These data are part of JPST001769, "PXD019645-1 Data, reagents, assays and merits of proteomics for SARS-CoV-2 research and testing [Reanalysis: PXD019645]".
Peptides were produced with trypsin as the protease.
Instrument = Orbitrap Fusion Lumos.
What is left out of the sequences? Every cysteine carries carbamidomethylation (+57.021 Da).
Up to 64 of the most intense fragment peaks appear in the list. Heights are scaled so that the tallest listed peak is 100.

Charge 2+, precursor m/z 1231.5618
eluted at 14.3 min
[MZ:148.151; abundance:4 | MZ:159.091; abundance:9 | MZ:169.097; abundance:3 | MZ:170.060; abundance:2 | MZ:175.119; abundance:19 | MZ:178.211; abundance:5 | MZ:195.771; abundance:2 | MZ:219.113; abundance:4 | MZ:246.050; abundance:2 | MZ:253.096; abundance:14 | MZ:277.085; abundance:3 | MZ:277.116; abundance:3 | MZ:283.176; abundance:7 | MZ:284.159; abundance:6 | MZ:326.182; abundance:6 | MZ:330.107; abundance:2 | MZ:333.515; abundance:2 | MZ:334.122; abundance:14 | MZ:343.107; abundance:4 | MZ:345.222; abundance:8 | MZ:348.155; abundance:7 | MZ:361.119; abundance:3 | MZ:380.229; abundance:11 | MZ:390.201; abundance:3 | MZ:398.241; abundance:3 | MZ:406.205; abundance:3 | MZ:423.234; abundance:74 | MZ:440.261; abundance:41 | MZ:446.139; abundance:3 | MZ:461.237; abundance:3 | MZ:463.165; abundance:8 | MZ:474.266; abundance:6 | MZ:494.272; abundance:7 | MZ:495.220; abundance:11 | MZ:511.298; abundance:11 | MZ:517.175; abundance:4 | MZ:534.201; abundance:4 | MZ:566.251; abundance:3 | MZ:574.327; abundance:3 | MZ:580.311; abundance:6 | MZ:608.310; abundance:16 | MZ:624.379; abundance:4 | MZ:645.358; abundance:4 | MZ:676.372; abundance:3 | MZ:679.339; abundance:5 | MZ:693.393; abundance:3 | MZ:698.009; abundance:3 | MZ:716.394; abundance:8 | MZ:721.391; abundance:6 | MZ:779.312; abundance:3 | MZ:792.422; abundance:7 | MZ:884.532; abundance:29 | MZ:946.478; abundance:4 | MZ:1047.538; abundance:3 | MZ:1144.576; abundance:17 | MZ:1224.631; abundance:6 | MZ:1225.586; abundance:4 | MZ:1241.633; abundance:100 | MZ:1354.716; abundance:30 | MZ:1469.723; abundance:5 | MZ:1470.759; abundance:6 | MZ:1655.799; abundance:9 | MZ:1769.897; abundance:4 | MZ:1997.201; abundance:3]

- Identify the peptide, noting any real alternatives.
  * WM[Oxidation]EACLGEDLPPTTELEEGLR 0.99

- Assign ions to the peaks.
  175.119 = y1 +R; 345.222 = y3 +GL; 474.266 = y4 +E; 716.394 = y6 +LE; 946.478 = y8 +TE; 1047.538 = y9 +T; 1144.576 = y10 +P; 1241.633 = y11 +P; 1354.716 = y12 +L; 1469.723 = y13 +D; 1655.799 = y15 +GE; 334.122 = b2 +WM[Oxidation]; 463.165 = b3 +E; 534.201 = b4 +A; 277.085 = M[Oxidation]E internal; 343.107 = EAC-H2O internal; 361.119 = EAC internal; 159.091 = Imm-W